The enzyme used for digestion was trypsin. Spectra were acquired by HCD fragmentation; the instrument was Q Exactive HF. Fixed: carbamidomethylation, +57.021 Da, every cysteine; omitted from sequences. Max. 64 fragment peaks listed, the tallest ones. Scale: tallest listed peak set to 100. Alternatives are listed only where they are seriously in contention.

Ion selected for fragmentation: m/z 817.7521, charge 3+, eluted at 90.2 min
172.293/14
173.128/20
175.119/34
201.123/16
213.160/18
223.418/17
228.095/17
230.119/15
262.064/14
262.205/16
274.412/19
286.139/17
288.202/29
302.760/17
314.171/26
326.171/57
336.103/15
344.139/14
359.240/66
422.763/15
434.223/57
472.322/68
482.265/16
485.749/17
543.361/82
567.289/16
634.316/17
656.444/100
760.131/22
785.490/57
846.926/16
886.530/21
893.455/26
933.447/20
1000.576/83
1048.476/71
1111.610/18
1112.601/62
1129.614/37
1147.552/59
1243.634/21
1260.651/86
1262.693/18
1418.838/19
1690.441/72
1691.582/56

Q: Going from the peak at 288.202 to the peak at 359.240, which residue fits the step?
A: With a residue mass of 71.037, alanine (A) matches the gap of 71.038.

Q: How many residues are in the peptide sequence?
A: The peptide has 23 residues.

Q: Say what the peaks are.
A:
- 175.119: y1 +R
- 288.202: y2 +L
- 359.240: y3 +A
- 472.322: y4 +L
- 543.361: y5 +A
- 656.444: y6 +L
- 785.490: y7 +E
- 886.530: y8 +T
- 1000.576: y9 +N
- 1129.614: y10 +E
- 1260.651: y11 +M
- 1111.610: y10-H2O
- 1112.601: y10-NH3
- 1243.634: y11-NH3
- 846.926: y15-H2O 2+
- 228.095: b3-H2O
- 173.128: SL-CO internal
- 201.123: SL internal
- 286.139: STP internal
- 314.171: ELA internal
- 326.171: PLD internal

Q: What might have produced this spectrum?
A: GSTPLDVAYSSLMENTELALALR
Conf.: almost certain